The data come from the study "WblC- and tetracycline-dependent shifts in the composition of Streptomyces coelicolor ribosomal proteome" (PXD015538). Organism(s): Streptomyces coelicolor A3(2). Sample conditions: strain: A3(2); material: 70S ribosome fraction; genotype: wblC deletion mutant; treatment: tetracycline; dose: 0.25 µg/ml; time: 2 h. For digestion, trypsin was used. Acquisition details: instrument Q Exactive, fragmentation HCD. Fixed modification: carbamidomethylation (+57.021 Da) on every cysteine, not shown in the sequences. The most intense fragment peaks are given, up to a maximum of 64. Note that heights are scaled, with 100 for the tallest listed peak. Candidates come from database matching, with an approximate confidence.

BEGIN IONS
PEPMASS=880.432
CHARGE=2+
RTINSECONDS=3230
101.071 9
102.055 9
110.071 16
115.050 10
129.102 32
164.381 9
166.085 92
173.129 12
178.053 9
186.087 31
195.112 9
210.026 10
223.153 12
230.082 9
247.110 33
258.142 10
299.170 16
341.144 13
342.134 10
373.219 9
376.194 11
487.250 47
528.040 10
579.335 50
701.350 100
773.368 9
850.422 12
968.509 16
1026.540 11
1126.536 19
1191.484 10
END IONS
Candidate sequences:
- (carb)-AALSTTM(ox)GPGIPLDSNR (confidence 0.40)
Observed mass: 1758.849 Da
Peak annotations: 115.050 b1 | 186.087 b2 | 299.170 b3 | 376.194 y3 | 487.250 b5 | 701.350 y6 | 968.509 y9